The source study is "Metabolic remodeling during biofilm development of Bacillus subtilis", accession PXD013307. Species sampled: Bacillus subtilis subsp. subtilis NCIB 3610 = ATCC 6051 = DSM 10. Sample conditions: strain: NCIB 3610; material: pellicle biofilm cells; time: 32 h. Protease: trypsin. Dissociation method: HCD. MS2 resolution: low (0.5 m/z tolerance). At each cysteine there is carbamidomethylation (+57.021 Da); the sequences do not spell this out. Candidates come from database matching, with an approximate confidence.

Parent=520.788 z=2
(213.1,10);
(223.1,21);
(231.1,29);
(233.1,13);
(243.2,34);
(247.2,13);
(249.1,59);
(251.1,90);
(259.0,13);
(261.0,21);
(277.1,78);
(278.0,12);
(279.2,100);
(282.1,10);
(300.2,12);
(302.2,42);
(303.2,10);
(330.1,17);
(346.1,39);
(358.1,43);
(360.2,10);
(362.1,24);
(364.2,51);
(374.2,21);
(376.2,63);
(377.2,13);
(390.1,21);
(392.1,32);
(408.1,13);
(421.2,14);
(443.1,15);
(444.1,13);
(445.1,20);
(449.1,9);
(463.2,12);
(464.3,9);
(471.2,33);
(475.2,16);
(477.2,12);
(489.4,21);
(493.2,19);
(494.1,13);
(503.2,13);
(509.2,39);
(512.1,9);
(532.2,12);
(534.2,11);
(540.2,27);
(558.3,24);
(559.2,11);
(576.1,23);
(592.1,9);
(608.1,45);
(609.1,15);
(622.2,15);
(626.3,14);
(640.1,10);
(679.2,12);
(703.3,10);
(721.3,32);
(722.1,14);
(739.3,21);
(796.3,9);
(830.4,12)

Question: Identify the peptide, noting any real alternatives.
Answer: EFVISYLGL
Certainty: 0.98

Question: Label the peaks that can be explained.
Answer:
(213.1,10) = none;
(223.1,21) = none;
(231.1,29) = none;
(233.1,13) = none;
(243.2,34) = none;
(247.2,13) = none;
(249.1,59) = a2;
(251.1,90) = none;
(259.0,13) = b2-H2O;
(261.0,21) = none;
(277.1,78) = b2;
(278.0,12) = none;
(279.2,100) = none;
(282.1,10) = none;
(300.2,12) = none;
(302.2,42) = y3;
(303.2,10) = none;
(330.1,17) = none;
(346.1,39) = none;
(358.1,43) = b3-H2O;
(360.2,10) = none;
(362.1,24) = none;
(364.2,51) = none;
(374.2,21) = none;
(376.2,63) = b3;
(377.2,13) = b3 13C;
(390.1,21) = none;
(392.1,32) = none;
(408.1,13) = none;
(421.2,14) = none;
(443.1,15) = none;
(444.1,13) = none;
(445.1,20) = none;
(449.1,9) = none;
(463.2,12) = none;
(464.3,9) = none;
(471.2,33) = b4-H2O;
(475.2,16) = none;
(477.2,12) = none;
(489.4,21) = none;
(493.2,19) = none;
(494.1,13) = none;
(503.2,13) = none;
(509.2,39) = none;
(512.1,9) = none;
(532.2,12) = none;
(534.2,11) = none;
(540.2,27) = none;
(558.3,24) = b5-H2O;
(559.2,11) = b5-H2O 13C;
(576.1,23) = none;
(592.1,9) = none;
(608.1,45) = none;
(609.1,15) = none;
(622.2,15) = none;
(626.3,14) = none;
(640.1,10) = none;
(679.2,12) = none;
(703.3,10) = none;
(721.3,32) = none;
(722.1,14) = none;
(739.3,21) = b6;
(796.3,9) = none;
(830.4,12) = none

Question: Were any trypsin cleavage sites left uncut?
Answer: None present.

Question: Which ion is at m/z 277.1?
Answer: The peak at m/z 277.1 comes from b2, that is, the first 2 residues (EF), charge 1+.